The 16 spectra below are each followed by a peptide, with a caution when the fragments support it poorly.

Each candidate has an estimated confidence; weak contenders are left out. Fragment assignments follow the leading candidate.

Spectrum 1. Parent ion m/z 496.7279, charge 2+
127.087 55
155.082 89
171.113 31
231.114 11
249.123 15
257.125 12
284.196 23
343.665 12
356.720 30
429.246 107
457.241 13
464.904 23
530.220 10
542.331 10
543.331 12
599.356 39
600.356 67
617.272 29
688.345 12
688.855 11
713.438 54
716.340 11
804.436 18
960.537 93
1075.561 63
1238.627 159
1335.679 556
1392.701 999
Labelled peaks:
| m/z | ion |
|---|---|
| 257.125 | y2+ +TH |
| 457.241 | y4+ +TV |
| 617.272 | y5+ +C[Carbamidomethyl] |
| 716.340 | y6+ +V |
| 249.123 | a2+ |
Potential peptides:
1. EFVC[Carbamidomethyl]TVTH	85%
Stretches of unproven order: E1-F2, T5-V6, T7-H8

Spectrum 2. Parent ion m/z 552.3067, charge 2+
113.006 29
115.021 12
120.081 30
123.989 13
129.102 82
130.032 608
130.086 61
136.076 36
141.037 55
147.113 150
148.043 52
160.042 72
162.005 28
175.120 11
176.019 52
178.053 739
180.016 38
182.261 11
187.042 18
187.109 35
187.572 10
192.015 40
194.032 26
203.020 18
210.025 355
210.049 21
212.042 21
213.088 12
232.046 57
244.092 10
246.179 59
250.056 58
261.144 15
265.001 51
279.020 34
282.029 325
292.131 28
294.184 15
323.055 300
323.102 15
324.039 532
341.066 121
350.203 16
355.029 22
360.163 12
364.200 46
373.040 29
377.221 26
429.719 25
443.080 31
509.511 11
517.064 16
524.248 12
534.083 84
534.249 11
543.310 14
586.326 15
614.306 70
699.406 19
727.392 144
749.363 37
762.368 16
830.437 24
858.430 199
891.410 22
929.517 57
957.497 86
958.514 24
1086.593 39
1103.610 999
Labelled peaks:
| m/z | ion |
|---|---|
| 147.113 | y1+ +K |
| 246.179 | y2+ +V |
| 377.221 | y3+ +M |
| 614.306 | b5+ |
| 727.392 | b6+ +I |
| 364.200 | b6++ |
| 858.430 | b7+ +M |
| 429.719 | b7++ |
| 957.497 | b8+ +V |
| 129.102 | y1-H2O+ |
| 130.086 | y1-NH3+ |
| 830.437 | a7+ |
| 1103.610 | prec+ |
Potential peptides:
1. RPTC[Carbamidomethyl]VIMVK	45%

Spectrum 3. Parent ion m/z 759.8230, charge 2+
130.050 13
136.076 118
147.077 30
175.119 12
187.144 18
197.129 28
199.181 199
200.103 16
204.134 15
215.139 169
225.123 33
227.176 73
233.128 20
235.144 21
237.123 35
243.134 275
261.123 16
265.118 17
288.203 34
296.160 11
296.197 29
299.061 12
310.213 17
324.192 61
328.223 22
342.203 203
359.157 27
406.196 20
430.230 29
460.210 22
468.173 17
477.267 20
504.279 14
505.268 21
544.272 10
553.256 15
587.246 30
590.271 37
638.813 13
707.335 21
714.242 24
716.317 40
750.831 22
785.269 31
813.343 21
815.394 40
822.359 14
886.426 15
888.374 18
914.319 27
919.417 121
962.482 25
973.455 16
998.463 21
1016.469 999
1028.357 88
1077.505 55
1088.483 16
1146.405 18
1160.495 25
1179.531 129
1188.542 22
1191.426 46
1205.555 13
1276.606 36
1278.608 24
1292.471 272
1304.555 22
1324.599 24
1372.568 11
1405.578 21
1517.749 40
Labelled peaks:
| m/z | ion |
|---|---|
| 147.077 | y1+ +Q |
| 359.157 | y3+ +PD |
| 714.242 | y6+ +MD[Cation:Na]S |
| 785.269 | y7+ +A |
| 914.319 | y8+ +E |
| 1028.357 | y9+ +N |
| 1191.426 | y10+ +Y |
| 1292.471 | y11+ +T |
| 1405.578 | y12+ +I |
| 227.176 | b2+ +II |
| 328.223 | b3+ +T |
| 1160.495 | b10+ |
| 1372.568 | b12+ +PD |
| 130.050 | y1-NH3+ |
| 310.213 | b3-H2O+ |
| 919.417 | b8-NH3+ |
| 199.181 | a2+ |
| 750.831 | prec-H2O++ |
| 136.076 | Y immonium |
Potential peptides:
1. IITYNEAMDSPDQ with a sodium ion in place of a proton (+21.982 Da) (unlocalised)	90%

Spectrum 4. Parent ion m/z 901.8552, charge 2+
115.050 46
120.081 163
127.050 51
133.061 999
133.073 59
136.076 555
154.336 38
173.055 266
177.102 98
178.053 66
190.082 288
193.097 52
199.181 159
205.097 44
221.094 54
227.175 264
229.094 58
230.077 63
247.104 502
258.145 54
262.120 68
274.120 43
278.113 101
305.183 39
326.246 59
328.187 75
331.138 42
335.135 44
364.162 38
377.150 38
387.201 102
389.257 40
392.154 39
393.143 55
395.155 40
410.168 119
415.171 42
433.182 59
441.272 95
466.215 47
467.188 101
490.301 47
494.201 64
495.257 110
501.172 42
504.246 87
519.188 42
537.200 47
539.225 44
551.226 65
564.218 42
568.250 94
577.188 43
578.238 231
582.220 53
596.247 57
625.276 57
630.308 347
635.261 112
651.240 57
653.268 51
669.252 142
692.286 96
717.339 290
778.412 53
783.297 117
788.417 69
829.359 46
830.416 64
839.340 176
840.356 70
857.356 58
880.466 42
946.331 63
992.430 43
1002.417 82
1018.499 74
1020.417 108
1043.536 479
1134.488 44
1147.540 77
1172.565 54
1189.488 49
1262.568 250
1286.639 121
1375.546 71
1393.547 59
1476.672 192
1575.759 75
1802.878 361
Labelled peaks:
| m/z | ion |
|---|---|
| 133.061 | y1+ +N |
| 190.082 | y2+ +G |
| 247.104 | y3+ +G |
| 410.168 | y4+ +Y |
| 467.188 | y5+ +G |
| 582.220 | y6+ +D |
| 669.252 | y7+ +S |
| 783.297 | y8+ +N |
| 205.097 | b2+ +GF |
| 262.120 | b3+ +G |
| 433.182 | b6+ +GGG |
| 596.247 | b7+ +Y |
| 653.268 | b8+ +G |
| 857.356 | b10+ +GF |
| 1020.417 | b11+ +Y |
| 1393.547 | b15+ |
| 115.050 | y1-H2O+ |
| 173.055 | y2-NH3+ |
| 229.094 | y3-H2O+ |
| 230.077 | y3-NH3+ |
| 392.154 | y4-H2O+ |
| 393.143 | y4-NH3+ |
| 651.240 | y7-H2O+ |
| 415.171 | b6-H2O+ |
| 578.238 | b7-H2O+ |
| 635.261 | b8-H2O+ |
| 692.286 | b9-H2O+ |
| 839.340 | b10-H2O+ |
| 1002.417 | b11-H2O+ |
| 1375.546 | b15-H2O+ |
| 177.102 | a2+ |
| 568.250 | a7+ |
| 625.276 | a8+ |
| 829.359 | a10+ |
| 992.430 | a11+ |
| 193.097 | internal GY-CO |
| 221.094 | internal GY |
| 278.113 | internal YN |
| 335.135 | internal GGGY |
| 120.081 | F immonium |
| 136.076 | Y immonium |
Potential peptides:
1. GFGGGGYGGFYNSDGYGGN	99%
Stretches of unproven order: G1-F2, G9-F10

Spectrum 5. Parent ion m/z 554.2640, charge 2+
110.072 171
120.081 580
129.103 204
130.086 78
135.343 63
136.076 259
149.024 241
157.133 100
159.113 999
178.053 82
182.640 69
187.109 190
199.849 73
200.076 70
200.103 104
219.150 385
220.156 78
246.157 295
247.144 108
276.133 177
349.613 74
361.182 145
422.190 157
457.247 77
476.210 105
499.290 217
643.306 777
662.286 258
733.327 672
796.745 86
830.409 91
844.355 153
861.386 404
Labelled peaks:
| m/z | ion |
|---|---|
| 246.157 | y2+ +AR |
| 361.182 | y3+ +D |
| 476.210 | y4+ +D |
| 662.286 | y5+ +W |
| 733.327 | y6+ +A |
| 861.386 | y7+ +Q |
| 247.144 | b2+ +VF |
| 422.190 | y7-H2O++ |
| 844.355 | b7-H2O+ |
| 219.150 | a2+ |
| 200.103 | internal QA |
| 276.133 | internal FQ |
| 120.081 | F immonium |
Potential peptides:
1. VFQAWDDAR	99%
Stretches of unproven order: V1-F2, A8-R9

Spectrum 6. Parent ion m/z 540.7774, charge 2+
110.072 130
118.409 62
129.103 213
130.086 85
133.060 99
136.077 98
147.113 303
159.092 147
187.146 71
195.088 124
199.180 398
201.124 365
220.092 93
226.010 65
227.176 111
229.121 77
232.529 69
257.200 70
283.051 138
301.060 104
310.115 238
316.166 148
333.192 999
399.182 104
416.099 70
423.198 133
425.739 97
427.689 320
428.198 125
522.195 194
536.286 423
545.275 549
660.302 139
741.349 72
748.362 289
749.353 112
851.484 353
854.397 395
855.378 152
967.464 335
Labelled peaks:
| m/z | ion |
|---|---|
| 147.113 | y1+ +K |
| 333.192 | y2+ +W |
| 545.275 | y4+ +PD |
| 660.302 | y5+ +D |
| 399.182 | y6++ +H |
| 427.689 | y7++ +G |
| 967.464 | y8+ +L |
| 227.176 | b2+ +LL |
| 536.286 | b5+ +GHD |
| 748.362 | b7+ +PD |
| 129.103 | y1-H2O+ |
| 130.086 | y1-NH3+ |
| 316.166 | y2-NH3+ |
| 199.180 | a2+ |
| 195.088 | internal GH |
| 310.115 | internal GHD |
| 423.198 | internal LGHD |
| 110.072 | H immonium |
| 159.092 | W immonium |
Potential peptides:
1. LLGHDPDWK	99%
Stretches of unproven order: P6-D7

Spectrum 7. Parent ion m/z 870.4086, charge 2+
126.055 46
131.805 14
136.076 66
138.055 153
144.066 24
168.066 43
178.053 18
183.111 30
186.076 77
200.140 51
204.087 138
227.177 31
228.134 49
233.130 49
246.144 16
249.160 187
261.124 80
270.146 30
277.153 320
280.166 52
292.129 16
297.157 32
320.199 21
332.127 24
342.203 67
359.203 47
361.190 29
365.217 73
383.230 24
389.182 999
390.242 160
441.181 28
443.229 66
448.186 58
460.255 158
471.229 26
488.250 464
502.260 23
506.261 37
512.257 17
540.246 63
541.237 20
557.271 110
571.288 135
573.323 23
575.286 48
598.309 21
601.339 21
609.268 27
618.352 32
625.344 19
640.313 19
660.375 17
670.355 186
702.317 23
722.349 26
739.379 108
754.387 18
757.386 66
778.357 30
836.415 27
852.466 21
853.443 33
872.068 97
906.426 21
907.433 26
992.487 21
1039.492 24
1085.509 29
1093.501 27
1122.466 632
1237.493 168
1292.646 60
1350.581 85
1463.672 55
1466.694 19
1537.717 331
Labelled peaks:
| m/z | ion |
|---|---|
| 359.203 | y3+ +PSR |
| 778.357 | y8+ |
| 1122.466 | y11+ +PSC[Carbamidomethyl] |
| 1237.493 | y12+ +D |
| 1350.581 | y13+ +L |
| 1463.672 | y14+ +L |
| 277.153 | b2+ +YI |
| 390.242 | b3+ +L |
| 618.352 | b5+ +LD |
| 249.160 | a2+ |
| 342.203 | internal LLD |
| 136.076 | Y immonium |
Potential peptides:
1. YILLDPSC[Carbamidomethyl]SGSGMPSR	85%
Stretches of unproven order: Y1-I2, P6-C8, S9-M13, P14-R16

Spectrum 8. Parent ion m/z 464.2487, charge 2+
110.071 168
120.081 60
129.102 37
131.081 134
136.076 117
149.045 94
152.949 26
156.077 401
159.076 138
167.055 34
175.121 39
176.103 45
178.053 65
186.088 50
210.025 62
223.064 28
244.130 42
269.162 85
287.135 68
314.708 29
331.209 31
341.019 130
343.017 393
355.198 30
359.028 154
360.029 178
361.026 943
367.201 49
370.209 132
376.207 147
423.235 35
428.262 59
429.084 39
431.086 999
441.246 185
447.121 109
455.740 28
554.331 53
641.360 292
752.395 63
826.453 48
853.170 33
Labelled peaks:
| m/z | ion |
|---|---|
| 156.077 | y1+ +H |
| 269.162 | y2+ +L |
| 370.209 | y3+ +T |
| 441.246 | y4+ +A |
| 554.331 | y5+ +L |
| 641.360 | y6+ +S |
| 826.453 | y8+ +GQ |
| 159.076 | b2+ +TG |
| 287.135 | b3+ +Q |
| 423.235 | y4-H2O+ |
| 752.395 | y7-NH3+ |
| 376.207 | y7-H2O++ |
| 131.081 | a2+ |
| 455.740 | prec-NH3++ |
| 110.071 | H immonium |
Potential peptides:
1. TGQSLATLH	99%
Stretches of unproven order: none

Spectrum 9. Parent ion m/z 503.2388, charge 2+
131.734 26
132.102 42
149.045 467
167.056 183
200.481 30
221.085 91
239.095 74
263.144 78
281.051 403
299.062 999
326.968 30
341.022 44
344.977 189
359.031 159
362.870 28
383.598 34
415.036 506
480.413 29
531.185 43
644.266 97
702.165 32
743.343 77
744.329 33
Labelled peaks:
| m/z | ion |
|---|---|
| 132.102 | y1+ +L |
| 263.144 | y2+ +M |
| 531.185 | b4+ |
| 644.266 | b5+ +L |
| 743.343 | b6+ +V |
Potential peptides:
1. HDDYLVML	80%

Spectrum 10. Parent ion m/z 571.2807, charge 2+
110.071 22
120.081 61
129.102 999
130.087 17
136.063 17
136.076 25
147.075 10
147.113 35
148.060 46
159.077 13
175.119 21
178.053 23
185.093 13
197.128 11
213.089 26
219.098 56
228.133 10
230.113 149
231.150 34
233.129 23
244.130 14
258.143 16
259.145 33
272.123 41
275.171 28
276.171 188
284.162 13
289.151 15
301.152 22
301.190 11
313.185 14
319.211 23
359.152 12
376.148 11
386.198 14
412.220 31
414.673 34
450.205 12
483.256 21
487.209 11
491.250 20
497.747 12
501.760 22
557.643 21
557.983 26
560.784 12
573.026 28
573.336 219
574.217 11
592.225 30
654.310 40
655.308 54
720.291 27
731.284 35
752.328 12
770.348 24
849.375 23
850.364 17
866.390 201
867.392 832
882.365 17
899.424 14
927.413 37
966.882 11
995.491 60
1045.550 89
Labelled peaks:
| m/z | ion |
|---|---|
| 147.113 | y1+ +K |
| 275.171 | y2+ +Q |
| 491.250 | y4+ +SE |
| 654.310 | y5+ +Y |
| 866.390 | y7+ +PD |
| 497.747 | y8++ +K |
| 276.171 | b2+ +FK |
| 867.392 | b7+ |
| 129.102 | y1-H2O+ |
| 130.087 | y1-NH3+ |
| 258.143 | y2-NH3+ |
| 259.145 | b2-NH3+ |
| 849.375 | b7-H2O+ |
| 850.364 | b7-NH3+ |
| 376.148 | internal PDY |
| 592.225 | internal PDYSE |
| 120.081 | F immonium |
| 136.076 | Y immonium |
Potential peptides:
1. FKPDYSEQK	99%
Stretches of unproven order: P3-D4, S6-E7

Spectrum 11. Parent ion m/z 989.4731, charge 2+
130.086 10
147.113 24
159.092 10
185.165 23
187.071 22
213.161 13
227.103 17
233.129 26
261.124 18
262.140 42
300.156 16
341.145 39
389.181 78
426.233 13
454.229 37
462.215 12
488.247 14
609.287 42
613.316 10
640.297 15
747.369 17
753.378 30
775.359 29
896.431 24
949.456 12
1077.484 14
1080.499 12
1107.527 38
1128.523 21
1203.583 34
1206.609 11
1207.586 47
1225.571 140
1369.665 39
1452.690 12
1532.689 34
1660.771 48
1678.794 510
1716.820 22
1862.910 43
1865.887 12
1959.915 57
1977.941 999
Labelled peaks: nothing assigned
Potential peptides: unassigned

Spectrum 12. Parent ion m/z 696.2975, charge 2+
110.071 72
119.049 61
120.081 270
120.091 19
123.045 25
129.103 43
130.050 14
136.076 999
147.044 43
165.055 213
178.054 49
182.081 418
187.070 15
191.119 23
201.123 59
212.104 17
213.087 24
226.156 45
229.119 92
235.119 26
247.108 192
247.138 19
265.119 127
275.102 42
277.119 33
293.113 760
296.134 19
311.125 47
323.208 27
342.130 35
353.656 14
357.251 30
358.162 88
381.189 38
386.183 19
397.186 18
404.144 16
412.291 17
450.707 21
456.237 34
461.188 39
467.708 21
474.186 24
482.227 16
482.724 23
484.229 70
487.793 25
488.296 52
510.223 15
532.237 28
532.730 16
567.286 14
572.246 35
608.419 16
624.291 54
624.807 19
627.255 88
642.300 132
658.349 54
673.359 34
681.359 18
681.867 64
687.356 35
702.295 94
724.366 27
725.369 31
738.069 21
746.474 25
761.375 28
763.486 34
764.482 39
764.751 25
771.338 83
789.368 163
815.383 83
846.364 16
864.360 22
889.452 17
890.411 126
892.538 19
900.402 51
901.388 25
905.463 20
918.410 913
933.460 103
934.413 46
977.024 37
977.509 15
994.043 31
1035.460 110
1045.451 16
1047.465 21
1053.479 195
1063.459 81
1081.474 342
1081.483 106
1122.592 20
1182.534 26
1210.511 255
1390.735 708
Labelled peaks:
| m/z | ion |
|---|---|
| 182.081 | y1+ +Y |
| 311.125 | y2+ +E |
| 474.186 | y3+ +Y |
| 484.229 | b4+ |
| 642.300 | b6+ +GT |
| 789.368 | b7+ +F |
| 918.410 | b8+ +E |
| 1081.474 | b9+ +Y |
| 1210.511 | b10+ +E |
| 293.113 | y2-H2O+ |
| 624.291 | b6-H2O+ |
| 386.183 | b7-H2O++ |
| 900.402 | b8-H2O+ |
| 901.388 | b8-NH3+ |
| 450.707 | b8-H2O++ |
| 1063.459 | b9-H2O+ |
| 532.237 | b9-H2O++ |
| 532.730 | b9-NH3++ |
| 191.119 | a2+ |
| 456.237 | a4+ |
| 761.375 | a7+ |
| 890.411 | a8+ |
| 1053.479 | a9+ |
| 277.119 | internal FE |
| 296.134 | internal HGT |
| 110.071 | H immonium |
| 120.081 | F immonium |
| 136.076 | Y immonium |
Potential peptides:
1. FAQHGTFEYEY	99%
Stretches of unproven order: F1-H4, G5-T6

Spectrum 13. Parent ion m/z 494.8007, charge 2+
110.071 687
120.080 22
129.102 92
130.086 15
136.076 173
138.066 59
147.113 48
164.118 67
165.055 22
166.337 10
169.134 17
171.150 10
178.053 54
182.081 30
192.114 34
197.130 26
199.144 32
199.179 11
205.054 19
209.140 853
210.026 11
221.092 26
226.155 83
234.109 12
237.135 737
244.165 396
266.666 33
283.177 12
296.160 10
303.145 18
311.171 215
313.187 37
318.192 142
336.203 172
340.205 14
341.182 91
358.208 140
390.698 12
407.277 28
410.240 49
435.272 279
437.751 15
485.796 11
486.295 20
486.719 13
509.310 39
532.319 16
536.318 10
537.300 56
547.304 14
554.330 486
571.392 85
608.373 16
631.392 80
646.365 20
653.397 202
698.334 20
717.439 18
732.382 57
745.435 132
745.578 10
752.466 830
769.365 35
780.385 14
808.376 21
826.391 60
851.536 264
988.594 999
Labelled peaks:
| m/z | ion |
|---|---|
| 147.113 | y1+ +K |
| 244.165 | y2+ +P |
| 358.208 | y3+ +N |
| 554.330 | y5+ +PV |
| 653.397 | y6+ +V |
| 752.466 | y7+ +V |
| 851.536 | y8+ +V |
| 237.135 | b2+ +HV |
| 336.203 | b3+ +V |
| 435.272 | b4+ +V |
| 532.319 | b5+ +P |
| 266.666 | b5++ |
| 631.392 | b6+ +V |
| 745.435 | b7+ +N |
| 129.102 | y1-H2O+ |
| 130.086 | y1-NH3+ |
| 226.155 | y2-H2O+ |
| 341.182 | y3-NH3+ |
| 537.300 | y5-NH3+ |
| 318.192 | b3-H2O+ |
| 209.140 | a2+ |
| 407.277 | a4+ |
| 717.439 | a7+ |
| 485.796 | prec-H2O++ |
| 988.594 | prec+ |
| 169.134 | internal VP-CO |
| 171.150 | internal VV-CO |
| 197.130 | internal VP |
| 199.144 | internal VV |
| 311.171 | internal PVN |
| 410.240 | internal VPVN |
| 110.071 | H immonium |
Potential peptides:
1. HVVVPVNPK	99%
Stretches of unproven order: none

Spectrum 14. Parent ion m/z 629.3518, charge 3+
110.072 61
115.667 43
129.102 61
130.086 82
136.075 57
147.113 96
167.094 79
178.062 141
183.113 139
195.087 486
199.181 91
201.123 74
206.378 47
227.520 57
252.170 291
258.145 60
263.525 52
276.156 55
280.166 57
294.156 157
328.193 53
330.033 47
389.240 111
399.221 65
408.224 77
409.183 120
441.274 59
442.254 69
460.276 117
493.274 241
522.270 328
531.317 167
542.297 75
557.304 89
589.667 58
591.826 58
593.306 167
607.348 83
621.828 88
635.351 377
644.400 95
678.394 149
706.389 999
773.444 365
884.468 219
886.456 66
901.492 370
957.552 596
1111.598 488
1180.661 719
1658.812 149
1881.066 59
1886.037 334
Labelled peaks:
| m/z | ion |
|---|---|
| 147.113 | y1+ +K |
| 276.156 | y2+ +E |
| 389.240 | y3+ +L |
| 460.276 | y4+ +A |
| 531.317 | y5+ +A |
| 644.400 | y6+ +L |
| 773.444 | y7+ +E |
| 901.492 | y8+ +Q |
| 1180.661 | y11+ +PT[Dehydrated]V |
| 195.087 | b2+ +GH |
| 294.156 | b3+ +V |
| 409.183 | b4+ +D |
| 522.270 | b5+ +I |
| 635.351 | b6+ +L |
| 706.389 | b7+ +A |
| 493.274 | b10++ +PT[Dehydrated]V |
| 557.304 | b11++ +Q |
| 621.828 | b12++ +E |
| 129.102 | y1-H2O+ |
| 130.086 | y1-NH3+ |
| 258.145 | y2-H2O+ |
| 884.468 | y8-NH3+ |
| 442.254 | y8-H2O++ |
| 167.094 | a2+ |
| 678.394 | a7+ |
| 1886.037 | prec+ |
| 183.113 | internal T[Dehydrated]V |
| 280.166 | internal PT[Dehydrated]V |
| 408.224 | internal PT[Dehydrated]VQ |
| 441.274 | internal VDIL |
| 110.072 | H immonium |
Potential peptides:
1. GHVDILAPT[Dehydrated]VQELAALEK	85%
Stretches of unproven order: G1-H2, P8-V10

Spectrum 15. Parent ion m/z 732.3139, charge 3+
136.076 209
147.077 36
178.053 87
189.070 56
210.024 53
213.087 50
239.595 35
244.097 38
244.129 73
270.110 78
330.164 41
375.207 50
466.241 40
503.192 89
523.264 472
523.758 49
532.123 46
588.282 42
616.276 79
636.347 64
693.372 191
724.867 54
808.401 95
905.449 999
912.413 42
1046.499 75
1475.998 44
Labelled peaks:
| m/z | ion |
|---|---|
| 466.241 | y4+ |
| 523.264 | y5+ +G |
| 636.347 | y6+ +L |
| 693.372 | y7+ +G |
| 808.401 | y8+ +D |
| 905.449 | y9+ +P |
| 189.070 | b2+ +MG |
| 1046.499 | y11-NH3+ |
| 213.087 | internal PD |
| 270.110 | internal PDG |
| 136.076 | Y immonium |
Potential peptides:
1. MGMGNNYSGGYGTPDGLGGYGR[Methyl]	35%

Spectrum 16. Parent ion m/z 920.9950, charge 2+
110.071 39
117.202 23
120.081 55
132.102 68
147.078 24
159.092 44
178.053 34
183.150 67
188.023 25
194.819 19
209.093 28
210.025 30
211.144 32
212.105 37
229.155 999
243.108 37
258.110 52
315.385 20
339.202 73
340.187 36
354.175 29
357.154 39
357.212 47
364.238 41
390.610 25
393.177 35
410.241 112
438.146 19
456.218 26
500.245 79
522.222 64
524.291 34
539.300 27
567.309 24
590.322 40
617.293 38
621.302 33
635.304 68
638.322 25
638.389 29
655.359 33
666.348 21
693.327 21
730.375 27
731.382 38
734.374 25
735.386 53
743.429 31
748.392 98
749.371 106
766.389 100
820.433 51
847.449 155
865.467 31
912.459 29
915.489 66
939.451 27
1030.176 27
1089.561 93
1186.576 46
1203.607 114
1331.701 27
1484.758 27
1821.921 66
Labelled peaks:
| m/z | ion |
|---|---|
| 132.102 | y1+ +L |
| 229.155 | y2+ +P |
| 357.212 | y3+ +Q |
| 638.389 | y6+ +PIA |
| 393.177 | b3+ +TYQ |
| 522.222 | b4+ +E |
| 635.304 | b5+ +L |
| 748.392 | b6+ +L |
| 847.449 | b7+ +V |
| 1089.561 | b9+ +NQ |
| 1203.607 | b10+ +N |
| 1484.758 | b13+ +PIA |
| 211.144 | y2-H2O+ |
| 339.202 | y3-H2O+ |
| 340.187 | y3-NH3+ |
| 410.241 | y4-H2O+ |
| 617.293 | b5-H2O+ |
| 730.375 | b6-H2O+ |
| 1186.576 | b10-NH3+ |
| 212.105 | internal NP |
| 243.108 | internal NQ |
| 258.110 | internal QE |
| 357.154 | internal NQN |
| 456.218 | internal VNQN |
Potential peptides:
1. TYQELLVNQNPIAQPL	99%
Stretches of unproven order: T1-Q3, N8-Q9, P11-A13

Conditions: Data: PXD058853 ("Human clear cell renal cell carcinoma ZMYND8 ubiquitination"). Biological source: Homo sapiens. Digest: trypsin. Note that the instrument was LTQ Orbitrap Elite. Note that fragments of known charge are reported as if singly charged.